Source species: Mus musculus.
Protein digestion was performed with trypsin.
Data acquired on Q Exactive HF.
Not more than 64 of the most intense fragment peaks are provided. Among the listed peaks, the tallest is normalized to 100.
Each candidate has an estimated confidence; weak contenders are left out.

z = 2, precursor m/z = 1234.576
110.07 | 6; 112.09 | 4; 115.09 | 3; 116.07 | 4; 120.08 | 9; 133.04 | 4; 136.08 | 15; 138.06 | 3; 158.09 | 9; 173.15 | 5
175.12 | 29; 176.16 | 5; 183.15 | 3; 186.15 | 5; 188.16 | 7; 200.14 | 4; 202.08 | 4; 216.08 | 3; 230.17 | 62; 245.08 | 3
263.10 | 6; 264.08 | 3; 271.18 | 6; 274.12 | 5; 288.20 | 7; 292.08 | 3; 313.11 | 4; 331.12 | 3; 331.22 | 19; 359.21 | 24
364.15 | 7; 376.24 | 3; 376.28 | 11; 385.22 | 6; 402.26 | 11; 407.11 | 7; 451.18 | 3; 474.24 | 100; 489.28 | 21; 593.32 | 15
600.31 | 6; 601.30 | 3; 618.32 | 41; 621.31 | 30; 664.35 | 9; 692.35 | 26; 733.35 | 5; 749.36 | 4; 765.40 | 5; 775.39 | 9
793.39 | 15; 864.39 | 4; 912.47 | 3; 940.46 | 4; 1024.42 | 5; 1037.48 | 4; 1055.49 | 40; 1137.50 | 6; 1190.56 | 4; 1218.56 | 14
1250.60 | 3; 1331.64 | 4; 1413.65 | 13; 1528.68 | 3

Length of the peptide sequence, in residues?
Its length is 18 residues.

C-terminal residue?
Arginine, written R.

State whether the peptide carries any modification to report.
Yes, specifically a TMT 6/10/11-plex tag on the N-terminus and carbamidomethylation on C11.

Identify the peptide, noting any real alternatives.
#1 [TMT6plex]-EDFATFDYILC[Carbamidomethyl]MDESNLR	99%

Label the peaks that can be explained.
ion	m/z
y1	175.12
y2	288.20
y4	489.28
y5	618.32
y6	733.35
y7	864.39
y8	1024.42
y9	1137.50
y10	1250.60
y11	1413.65
y12	1528.68
b1	359.21
b2	474.24
b3	621.31
b4	692.35
b5	793.39
b6	940.46
b7	1055.49
b8	1218.56
b9	1331.64
y1-NH3	158.09
y2-NH3	271.18
y3-NH3	385.22
y5-H2O	600.31
b5-H2O	775.39
b7-H2O	1037.48
a1	331.22
a3	593.32
a4	664.35
a5	765.40
a6	912.47
a8	1190.56
int(SN)	202.08
int(DE)	245.08
int(DF)	263.10
int(C[Carbamidomethyl]M-CO)	264.08
int(LC[Carbamidomethyl])	274.12
int(C[Carbamidomethyl]M)	292.08
int(ESN-H2O)	313.11
int(ESN)	331.12
int(TFD)	364.15
int(C[Carbamidomethyl]MD)	407.11
immonium R-NH3	112.09
immonium F	120.08
immonium C(cam)	133.04
immonium Y	136.08
tag ion	230.17

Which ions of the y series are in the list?
y1, y2, y4, y5, y6, y7, y8, y9, y10, y11 and y12.

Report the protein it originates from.
Low molecular weight phosphotyrosine protein phosphatase (Acp1, Q9D358), residues 81 to 98.

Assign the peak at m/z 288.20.
Peak m/z 288.20 -> y2: the last 2 residues (LR), charge 1+.

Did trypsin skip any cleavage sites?
There are none.